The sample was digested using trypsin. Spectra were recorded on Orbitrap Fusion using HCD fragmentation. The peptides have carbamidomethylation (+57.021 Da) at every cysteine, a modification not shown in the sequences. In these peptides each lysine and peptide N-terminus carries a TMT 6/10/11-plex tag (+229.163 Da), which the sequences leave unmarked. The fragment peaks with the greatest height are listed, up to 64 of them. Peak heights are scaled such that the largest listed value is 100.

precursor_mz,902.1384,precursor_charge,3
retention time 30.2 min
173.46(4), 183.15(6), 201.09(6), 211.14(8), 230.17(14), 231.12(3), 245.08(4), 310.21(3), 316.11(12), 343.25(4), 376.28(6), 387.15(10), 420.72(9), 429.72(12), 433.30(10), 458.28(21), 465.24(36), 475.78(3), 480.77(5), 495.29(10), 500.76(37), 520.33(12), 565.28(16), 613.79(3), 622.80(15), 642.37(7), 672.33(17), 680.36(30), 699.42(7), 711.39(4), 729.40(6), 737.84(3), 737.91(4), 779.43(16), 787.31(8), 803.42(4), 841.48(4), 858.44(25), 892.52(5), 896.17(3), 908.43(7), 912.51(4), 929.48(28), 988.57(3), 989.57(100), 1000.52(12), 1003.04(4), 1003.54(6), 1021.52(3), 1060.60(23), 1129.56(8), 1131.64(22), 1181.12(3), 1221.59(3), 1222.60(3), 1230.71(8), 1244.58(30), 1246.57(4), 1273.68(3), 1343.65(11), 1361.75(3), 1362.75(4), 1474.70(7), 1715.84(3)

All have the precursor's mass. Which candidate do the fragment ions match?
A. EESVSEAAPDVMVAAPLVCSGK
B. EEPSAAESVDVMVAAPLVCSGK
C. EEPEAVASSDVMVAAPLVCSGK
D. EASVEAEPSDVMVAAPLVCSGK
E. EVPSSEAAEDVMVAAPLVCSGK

Answer: E

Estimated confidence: 0.99
Fragment ions: 376.28 (y(1)), 433.30 (y(2)), 520.33 (y(3)), 680.36 (y(4)), 779.43 (y(5)), 892.52 (y(6)), 989.57 (y(7)), 495.29 (y(7)++), 1060.60 (y(8)), 1131.64 (y(9)), 1230.71 (y(10)), 1361.75 (y(11)), 458.28 (b(2)), 642.37 (b(4)), 729.40 (b(5)), 858.44 (b(6)), 929.48 (b(7)), 1000.52 (b(8)), 1129.56 (b(9)), 1244.58 (b(10)), 1343.65 (b(11)), 1474.70 (b(12)), 1715.84 (b(15)), 711.39 (b(5)-H2O), 183.15 (int(PL-CO)), 201.09 (int(EA)), 211.14 (int(PL)), 231.12 (int(VM)), 245.08 (int(ED)), 310.21 (int(PLV)), 316.11 (int(AED)), 387.15 (int(AAED)), 230.17 (whole tag), 1362.75 (y(11) iso1)